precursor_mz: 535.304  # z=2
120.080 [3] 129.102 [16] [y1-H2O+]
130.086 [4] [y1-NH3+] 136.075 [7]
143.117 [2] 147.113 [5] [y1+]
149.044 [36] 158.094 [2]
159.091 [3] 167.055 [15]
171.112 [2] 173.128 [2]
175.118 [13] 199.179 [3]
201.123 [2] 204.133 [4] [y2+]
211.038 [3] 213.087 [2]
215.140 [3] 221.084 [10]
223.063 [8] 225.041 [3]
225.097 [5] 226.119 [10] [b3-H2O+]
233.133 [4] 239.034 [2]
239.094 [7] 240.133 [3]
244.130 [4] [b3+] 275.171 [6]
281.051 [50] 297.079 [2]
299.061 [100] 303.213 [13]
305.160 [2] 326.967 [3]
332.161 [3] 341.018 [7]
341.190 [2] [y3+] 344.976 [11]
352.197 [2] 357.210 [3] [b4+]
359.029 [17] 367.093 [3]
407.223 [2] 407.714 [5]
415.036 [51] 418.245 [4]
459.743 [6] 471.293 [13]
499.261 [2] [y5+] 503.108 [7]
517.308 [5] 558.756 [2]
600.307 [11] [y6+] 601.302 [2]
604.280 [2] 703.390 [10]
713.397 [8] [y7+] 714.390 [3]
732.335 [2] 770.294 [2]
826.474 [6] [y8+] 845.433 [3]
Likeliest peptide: GSVLITTGHGK
Estimated confidence: very likely
Mods: none | Chemical formula: C46H80N14O15 | Explained intensity: 14% | Bonds covered: 7 of 10 | Residues whose order the peaks leave open: G1-V3, T7-G8

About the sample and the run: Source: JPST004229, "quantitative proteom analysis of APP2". The sample was obtained from Arabidopsis thaliana. Protease for the digest: trypsin. MS2 spectra: HCD, acquired on Orbitrap Exploris 480.